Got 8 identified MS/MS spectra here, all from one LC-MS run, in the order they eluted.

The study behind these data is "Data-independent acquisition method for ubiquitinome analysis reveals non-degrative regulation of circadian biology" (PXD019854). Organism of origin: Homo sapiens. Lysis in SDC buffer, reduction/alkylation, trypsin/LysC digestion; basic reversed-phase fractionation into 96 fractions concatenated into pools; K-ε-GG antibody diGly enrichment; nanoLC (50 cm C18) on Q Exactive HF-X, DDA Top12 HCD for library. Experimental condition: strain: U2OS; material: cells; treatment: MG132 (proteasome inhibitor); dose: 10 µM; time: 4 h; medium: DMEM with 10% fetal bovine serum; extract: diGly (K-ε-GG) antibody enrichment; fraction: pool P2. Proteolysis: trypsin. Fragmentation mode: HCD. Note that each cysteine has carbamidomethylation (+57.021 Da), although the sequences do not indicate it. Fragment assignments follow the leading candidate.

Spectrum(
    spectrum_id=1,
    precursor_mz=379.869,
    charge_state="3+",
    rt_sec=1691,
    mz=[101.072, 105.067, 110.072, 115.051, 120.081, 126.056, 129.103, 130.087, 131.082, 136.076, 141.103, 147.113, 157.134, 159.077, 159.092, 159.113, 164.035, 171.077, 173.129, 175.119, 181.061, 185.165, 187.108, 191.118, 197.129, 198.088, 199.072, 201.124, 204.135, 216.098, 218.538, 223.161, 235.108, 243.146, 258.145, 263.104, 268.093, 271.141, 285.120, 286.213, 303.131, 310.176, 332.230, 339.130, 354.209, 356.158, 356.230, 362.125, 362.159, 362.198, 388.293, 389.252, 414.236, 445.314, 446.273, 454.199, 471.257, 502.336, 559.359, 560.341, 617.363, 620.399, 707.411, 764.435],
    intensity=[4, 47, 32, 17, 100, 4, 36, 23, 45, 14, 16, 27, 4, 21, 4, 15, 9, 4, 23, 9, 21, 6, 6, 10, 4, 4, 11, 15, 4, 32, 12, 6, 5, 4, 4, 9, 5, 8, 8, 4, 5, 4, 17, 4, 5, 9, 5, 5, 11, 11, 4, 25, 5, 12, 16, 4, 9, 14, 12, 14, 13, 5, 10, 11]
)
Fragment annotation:
- y_1, 147.113
- y_2, 389.252
- y_3, 502.336
- y_4, 617.363
- y_5, 764.435
- b_2, 216.098
- b_3, 303.131
- y_1-H2O, 129.103
- y_1-NH3, 130.087
- b_2-H2O, 198.088
- b_2-NH3, 199.072
- b_3-H2O, 285.120
- b_4-H2O, 356.158
- DLK(gg) internal, 471.257
- immonium Q, 101.072
- immonium F, 120.081
Proposed sequence: SQSAFDLK(gg)K [99%]
Cleavages seen: 7 of 8
Stretches of unproven order: S1-Q2

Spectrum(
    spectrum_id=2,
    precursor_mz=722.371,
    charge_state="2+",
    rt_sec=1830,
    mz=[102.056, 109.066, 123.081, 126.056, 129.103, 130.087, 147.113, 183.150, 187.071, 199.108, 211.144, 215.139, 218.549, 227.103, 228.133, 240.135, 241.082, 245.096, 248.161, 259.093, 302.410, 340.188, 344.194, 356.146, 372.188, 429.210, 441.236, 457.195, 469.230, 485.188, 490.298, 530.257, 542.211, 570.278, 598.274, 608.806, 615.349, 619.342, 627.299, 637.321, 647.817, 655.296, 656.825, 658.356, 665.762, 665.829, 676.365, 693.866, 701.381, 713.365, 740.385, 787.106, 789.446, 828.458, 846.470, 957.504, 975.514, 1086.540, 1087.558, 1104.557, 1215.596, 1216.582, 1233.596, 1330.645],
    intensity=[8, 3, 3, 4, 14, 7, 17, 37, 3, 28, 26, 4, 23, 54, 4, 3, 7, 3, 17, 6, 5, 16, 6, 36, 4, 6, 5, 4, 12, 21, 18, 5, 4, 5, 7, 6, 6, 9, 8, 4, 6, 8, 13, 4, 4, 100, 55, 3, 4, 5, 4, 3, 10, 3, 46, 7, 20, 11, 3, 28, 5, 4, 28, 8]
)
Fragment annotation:
- y_1, 147.113
- y_2, 248.161
- y_3, 490.298
- y_4, 619.342
- y_5, 676.365
- y_6, 789.446
- y_7, 846.470
- y_8, 975.514
- y_9, 1104.557
- y_10, 1233.596
- y_11, 1330.645
- y_11^2, 665.829
- b_2, 211.144
- b_3, 340.188
- b_4, 469.230
- b_5, 598.274
- b_6, 655.296
- y_1-H2O, 129.103
- y_1-NH3, 130.087
- y_5-H2O, 658.356
- y_7-H2O, 828.458
- y_8-H2O, 957.504
- y_9-H2O, 1086.540
- y_10-H2O, 1215.596
- y_10-NH3, 1216.582
- y_11-H2O^2, 656.825
- a_2, 183.150
- a_4, 441.236
- a_5, 570.278
- a_6, 627.299
- parent-H2O^2, 713.365
- EG internal, 187.071
- PE-CO internal, 199.108
- PE internal, 227.103
- GLG internal, 228.133
- EE-H2O internal, 241.082
- EE internal, 259.093
- K(gg)T internal, 344.194
- PEE internal, 356.146
- EK(gg) internal, 372.188
- GEK(gg) internal, 429.210
- PEEE internal, 485.188
- GEK(gg)T internal, 530.257
- PEEEG internal, 542.211
- immonium E, 102.056
Proposed sequence: LPEEEGLGEK(gg)TK [99%]
Cleavages seen: 11 of 11
Stretches of unproven order: none

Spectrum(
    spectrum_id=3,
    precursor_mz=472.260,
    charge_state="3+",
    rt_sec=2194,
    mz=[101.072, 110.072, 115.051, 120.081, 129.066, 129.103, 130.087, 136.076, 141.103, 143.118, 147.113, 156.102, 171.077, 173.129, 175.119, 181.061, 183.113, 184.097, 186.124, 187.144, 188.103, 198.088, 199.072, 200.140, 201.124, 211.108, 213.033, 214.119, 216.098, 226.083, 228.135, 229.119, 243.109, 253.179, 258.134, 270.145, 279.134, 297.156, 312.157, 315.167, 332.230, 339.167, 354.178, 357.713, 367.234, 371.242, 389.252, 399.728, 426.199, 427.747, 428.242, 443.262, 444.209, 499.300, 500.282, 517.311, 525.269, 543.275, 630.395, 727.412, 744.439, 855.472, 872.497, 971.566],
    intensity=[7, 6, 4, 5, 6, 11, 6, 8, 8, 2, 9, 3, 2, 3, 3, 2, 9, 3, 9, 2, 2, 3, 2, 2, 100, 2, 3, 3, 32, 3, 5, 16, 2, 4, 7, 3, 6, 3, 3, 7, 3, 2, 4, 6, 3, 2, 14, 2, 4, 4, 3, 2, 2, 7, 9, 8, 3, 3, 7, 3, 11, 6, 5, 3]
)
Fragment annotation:
- y_1, 147.113
- y_2, 389.252
- y_3, 517.311
- y_4, 630.395
- y_5, 744.439
- y_6, 872.497
- y_7, 971.566
- b_2, 229.119
- b_4, 444.209
- b_5, 543.275
- y_1-H2O, 129.103
- y_1-NH3, 130.087
- y_2-H2O, 371.242
- y_3-H2O, 499.300
- y_3-NH3, 500.282
- y_5-NH3, 727.412
- y_6-NH3, 855.472
- y_6-NH3^2, 428.242
- b_2-H2O, 211.108
- b_3-H2O, 312.157
- b_4-H2O, 426.199
- b_5-H2O, 525.269
- a_2, 201.124
- NV-CO internal, 186.124
- TN-CO internal, 188.103
- TN-H2O internal, 198.088
- VQ-CO internal, 200.140
- NV internal, 214.119
- TN internal, 216.098
- VQ internal, 228.135
- QN internal, 243.109
- TNV-H2O internal, 297.156
- TNV internal, 315.167
- immonium Q, 101.072
Proposed sequence: DLTNVQNLQK(gg)K [99%]
Cleavages seen: 8 of 10
Stretches of unproven order: D1-L2, T3-N4

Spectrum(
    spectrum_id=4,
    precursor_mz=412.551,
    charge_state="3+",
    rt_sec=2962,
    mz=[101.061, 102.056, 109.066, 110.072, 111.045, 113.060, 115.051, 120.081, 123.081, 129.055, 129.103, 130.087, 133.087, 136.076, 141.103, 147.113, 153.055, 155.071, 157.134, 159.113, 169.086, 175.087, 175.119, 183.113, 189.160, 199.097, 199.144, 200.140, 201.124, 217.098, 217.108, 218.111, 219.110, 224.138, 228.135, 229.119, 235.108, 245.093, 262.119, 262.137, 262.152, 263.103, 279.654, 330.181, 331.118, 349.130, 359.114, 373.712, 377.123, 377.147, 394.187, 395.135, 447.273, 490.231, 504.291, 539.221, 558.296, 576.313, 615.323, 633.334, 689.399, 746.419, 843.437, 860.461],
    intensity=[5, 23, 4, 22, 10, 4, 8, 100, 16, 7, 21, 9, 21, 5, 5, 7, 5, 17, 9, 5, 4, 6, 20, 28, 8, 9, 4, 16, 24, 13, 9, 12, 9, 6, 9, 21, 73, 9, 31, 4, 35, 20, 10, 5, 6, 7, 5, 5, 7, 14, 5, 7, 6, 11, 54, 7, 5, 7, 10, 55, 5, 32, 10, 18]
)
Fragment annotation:
- y_1, 175.119
- y_2, 262.152
- y_3, 504.291
- y_4, 633.334
- y_5, 746.419
- y_5^2, 373.712
- y_6, 860.461
- b_2, 229.119
- b_4, 490.231
- y_4-H2O, 615.323
- y_6-NH3, 843.437
- a_2, 201.124
- NL-CO internal, 200.140
- NL internal, 228.135
- DF-CO internal, 235.108
- FN internal, 262.119
- DF internal, 263.103
- DFN internal, 377.147
- immonium E, 102.056
- immonium F, 120.081
Proposed sequence: LDFNLEK(gg)SR [99%]
Cleavages seen: 7 of 8
Stretches of unproven order: L1-D2

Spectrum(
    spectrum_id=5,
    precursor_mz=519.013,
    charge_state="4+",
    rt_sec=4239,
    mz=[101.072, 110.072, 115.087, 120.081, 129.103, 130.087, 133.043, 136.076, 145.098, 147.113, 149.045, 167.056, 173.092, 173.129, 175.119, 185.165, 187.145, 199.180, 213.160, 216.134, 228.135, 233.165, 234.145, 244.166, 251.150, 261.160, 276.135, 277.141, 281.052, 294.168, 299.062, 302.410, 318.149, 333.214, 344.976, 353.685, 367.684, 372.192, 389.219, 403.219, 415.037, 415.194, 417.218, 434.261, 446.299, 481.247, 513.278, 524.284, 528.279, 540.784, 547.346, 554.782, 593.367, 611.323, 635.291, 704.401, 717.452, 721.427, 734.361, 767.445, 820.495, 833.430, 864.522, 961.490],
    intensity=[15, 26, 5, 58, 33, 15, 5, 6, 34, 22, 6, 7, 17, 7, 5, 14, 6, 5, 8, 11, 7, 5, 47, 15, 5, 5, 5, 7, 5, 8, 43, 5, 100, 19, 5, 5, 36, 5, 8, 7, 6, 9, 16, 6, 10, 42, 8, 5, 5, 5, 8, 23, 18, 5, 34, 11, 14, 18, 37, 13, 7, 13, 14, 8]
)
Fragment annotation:
- y_1, 147.113
- y_2, 244.166
- y_7, 767.445
- b_3, 415.194
- b_4, 528.279
- y_1-H2O, 129.103
- y_1-NH3, 130.087
- immonium H, 110.072
- immonium F, 120.081
- immonium C(cam), 133.043
Proposed sequence: DGK(gg)LPFCAM(ox)GVSSVIHPK [90%]
Cleavages seen: 5 of 17
Stretches of unproven order: D1-K3, P5-V11, S12-H16
Likely co-fragmented peptide: HRPEDVVQFLVSK [z=3] - y_2 234.145, b_2 294.168, y_3 333.214, y_4 446.299, y_5 593.367, b_5 635.291, y_6 721.427, b_6 734.361, y_7 820.495, b_7 833.430, b_8 961.490

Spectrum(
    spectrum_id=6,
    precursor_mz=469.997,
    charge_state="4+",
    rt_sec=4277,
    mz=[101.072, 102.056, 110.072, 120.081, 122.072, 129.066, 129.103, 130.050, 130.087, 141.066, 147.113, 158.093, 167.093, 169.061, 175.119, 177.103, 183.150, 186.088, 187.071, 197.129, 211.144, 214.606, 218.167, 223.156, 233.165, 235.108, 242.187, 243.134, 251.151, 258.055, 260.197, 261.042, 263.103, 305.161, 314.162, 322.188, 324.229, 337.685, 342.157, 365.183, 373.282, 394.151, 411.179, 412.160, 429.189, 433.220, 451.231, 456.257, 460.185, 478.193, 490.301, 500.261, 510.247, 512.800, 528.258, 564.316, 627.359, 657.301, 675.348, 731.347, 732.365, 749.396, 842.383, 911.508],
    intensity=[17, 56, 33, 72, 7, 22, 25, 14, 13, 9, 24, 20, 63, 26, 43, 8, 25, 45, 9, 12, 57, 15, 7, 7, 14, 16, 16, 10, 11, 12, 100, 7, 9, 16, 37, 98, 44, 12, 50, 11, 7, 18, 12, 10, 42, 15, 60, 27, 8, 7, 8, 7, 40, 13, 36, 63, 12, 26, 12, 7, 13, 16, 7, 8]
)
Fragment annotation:
- y_1, 147.113
- y_3, 490.301
- y_4, 627.359
- y_7, 911.508
- y_7^2, 456.257
- y_8^2, 512.800
- b_5, 478.193
- y_1-H2O, 129.103
- y_1-NH3, 130.087
- b_5-H2O, 460.185
- immonium Q, 101.072
- immonium E, 102.056
- immonium H, 110.072
- immonium F, 120.081
Proposed sequence: SGEGFIDFIGQVHK(gg)TK [90%]
Cleavages seen: 6 of 15
Stretches of unproven order: S1-F5, I6-F8, G10-V12, K14-T15

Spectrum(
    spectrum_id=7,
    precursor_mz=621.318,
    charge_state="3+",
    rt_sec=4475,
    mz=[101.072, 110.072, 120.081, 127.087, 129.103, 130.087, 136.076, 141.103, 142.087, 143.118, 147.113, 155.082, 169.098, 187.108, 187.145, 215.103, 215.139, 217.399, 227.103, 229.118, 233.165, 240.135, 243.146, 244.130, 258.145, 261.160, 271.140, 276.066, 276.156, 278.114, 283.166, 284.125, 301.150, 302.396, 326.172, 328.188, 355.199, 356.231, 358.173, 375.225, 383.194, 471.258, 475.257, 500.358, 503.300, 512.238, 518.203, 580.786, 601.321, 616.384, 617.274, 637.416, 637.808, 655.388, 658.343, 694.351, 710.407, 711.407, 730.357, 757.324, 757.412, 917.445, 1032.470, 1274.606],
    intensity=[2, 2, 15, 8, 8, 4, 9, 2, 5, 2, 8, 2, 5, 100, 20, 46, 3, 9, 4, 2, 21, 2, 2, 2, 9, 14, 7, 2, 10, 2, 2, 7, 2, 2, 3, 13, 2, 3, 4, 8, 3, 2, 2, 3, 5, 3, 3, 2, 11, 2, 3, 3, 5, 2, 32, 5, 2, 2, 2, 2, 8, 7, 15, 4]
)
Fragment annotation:
- y_1, 147.113
- y_2, 276.156
- y_3, 375.225
- y_5, 601.321
- y_6, 658.343
- y_7, 757.412
- y_8, 917.445
- y_9, 1032.470
- y_10, 1274.606
- y_10^2, 637.808
- y_11^2, 694.351
- b_2, 215.103
- b_3, 328.188
- b_4, 475.257
- y_1-H2O, 129.103
- y_1-NH3, 130.087
- y_2-H2O, 258.145
- a_2, 187.108
- GP-CO internal, 127.087
- GP internal, 155.082
- PE internal, 227.103
- EV internal, 229.118
- LF-CO internal, 233.165
- LF internal, 261.160
- DC internal, 276.066
- GPE internal, 284.125
- PEV internal, 326.172
- LK(gg) internal, 356.231
- K(gg)D internal, 358.173
- VGPE internal, 383.194
- LK(gg)D internal, 471.258
- FLK(gg) internal, 503.300
- K(gg)DC internal, 518.203
- LFLK(gg) internal, 616.384
- K(gg)DCV internal, 617.274
- immonium F, 120.081
Proposed sequence: DVLFLK(gg)DCVGPEVEK [99%]
Cleavages seen: 12 of 14
Stretches of unproven order: D1-V2, P11-E12

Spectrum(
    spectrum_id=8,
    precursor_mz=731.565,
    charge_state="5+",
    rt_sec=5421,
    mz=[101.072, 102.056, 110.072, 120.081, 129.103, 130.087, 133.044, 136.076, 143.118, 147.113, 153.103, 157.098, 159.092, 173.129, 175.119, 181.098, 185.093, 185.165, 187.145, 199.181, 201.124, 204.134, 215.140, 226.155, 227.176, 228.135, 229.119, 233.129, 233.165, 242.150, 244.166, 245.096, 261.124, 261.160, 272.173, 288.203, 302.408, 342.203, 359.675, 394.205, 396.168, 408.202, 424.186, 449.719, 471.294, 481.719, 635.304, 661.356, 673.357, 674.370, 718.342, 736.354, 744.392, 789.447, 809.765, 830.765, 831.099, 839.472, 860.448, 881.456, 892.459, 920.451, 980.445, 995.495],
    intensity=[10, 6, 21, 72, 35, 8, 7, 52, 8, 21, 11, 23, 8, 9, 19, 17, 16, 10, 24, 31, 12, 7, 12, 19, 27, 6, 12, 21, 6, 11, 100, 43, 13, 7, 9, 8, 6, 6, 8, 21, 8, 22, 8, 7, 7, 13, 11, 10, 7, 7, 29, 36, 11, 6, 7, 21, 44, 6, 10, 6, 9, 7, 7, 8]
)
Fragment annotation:
- y_1, 147.113
- y_2, 244.166
- y_4, 471.294
- y_6, 673.357
- y_7, 744.392
- y_8, 881.456
- y_9, 995.495
- y_14^2, 839.472
- y_20^3, 830.765
- b_5, 635.304
- b_6, 736.354
- b_8, 980.445
- y_1-H2O, 129.103
- y_1-NH3, 130.087
- y_2-H2O, 226.155
- b_3-H2O^2, 185.093
- b_6-H2O, 718.342
- b_6-H2O^2, 359.675
- b_7-H2O^2, 408.202
- b_8-H2O^2, 481.719
- LT-CO internal, 187.145
- LL-CO internal, 199.181
- LT internal, 215.140
- LL internal, 227.176
- LN internal, 228.135
- PY-CO internal, 233.129
- PM(ox) internal, 245.096
- PY internal, 261.124
- PYY internal, 424.186
- immonium E, 102.056
- immonium H, 110.072
- immonium F, 120.081
- immonium Y, 136.076
- y_20^3 13C, 831.099
Proposed sequence: KEETFTPM(ox)PSPYYM(ox)ELTK(gg)LLLNHASDNIPK [90%]
Cleavages seen: 12 of 29
Stretches of unproven order: K1-F5, P7-M8, P9-S10, P11-L16, T17-L21, S25-D26, N27-I28